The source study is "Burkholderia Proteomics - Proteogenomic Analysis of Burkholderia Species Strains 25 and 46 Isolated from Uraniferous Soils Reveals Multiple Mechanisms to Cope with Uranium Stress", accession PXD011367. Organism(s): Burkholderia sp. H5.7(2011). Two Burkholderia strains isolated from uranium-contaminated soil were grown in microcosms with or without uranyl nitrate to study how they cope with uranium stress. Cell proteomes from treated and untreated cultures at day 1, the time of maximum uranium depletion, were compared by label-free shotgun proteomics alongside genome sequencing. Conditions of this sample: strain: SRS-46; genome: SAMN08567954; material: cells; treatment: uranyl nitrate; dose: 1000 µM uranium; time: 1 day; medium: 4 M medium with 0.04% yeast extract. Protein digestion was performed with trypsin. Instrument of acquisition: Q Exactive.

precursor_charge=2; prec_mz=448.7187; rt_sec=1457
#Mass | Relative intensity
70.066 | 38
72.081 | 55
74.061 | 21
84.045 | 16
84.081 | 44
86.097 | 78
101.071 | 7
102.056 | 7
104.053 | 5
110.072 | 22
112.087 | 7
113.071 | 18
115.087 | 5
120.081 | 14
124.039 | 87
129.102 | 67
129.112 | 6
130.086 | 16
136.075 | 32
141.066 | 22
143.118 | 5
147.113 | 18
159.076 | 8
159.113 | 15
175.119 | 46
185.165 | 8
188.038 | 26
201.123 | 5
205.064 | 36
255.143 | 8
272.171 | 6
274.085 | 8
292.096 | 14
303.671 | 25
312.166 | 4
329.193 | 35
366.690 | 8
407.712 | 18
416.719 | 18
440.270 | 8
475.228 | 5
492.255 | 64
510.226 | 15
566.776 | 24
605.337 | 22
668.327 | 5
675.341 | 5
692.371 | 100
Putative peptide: GM(ox)SLYGPR
Posterior probability: 99%
Chemical formula: C38H61N11O12S | Monoisotopic mass: 895.4222 Da | Error: +0.7 ppm | Cleavages seen: 6 of 7 | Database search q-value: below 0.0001 | Neutral mass: 895.423 Da | Stretches of unproven order: G1-M2
Annotation: 70.066 = immonium P, 86.097 = immonium L/I, 104.053 = immonium M, 112.087 = immonium R-NH3, 129.112 = immonium R, 136.075 = immonium Y, 141.066 = b2-CH4SO, 175.119 = y1, 201.123 = int(SL), 205.064 = b2, 255.143 = y2-NH3, 272.171 = y2, 274.085 = b3-H2O, 292.096 = b3, 312.166 = y3-NH3, 329.193 = y3, 416.719 = precursor-CH4SO(2+), 475.228 = y4-NH3, 492.255 = y4, 605.337 = y5, 675.341 = y6-NH3, 692.371 = y6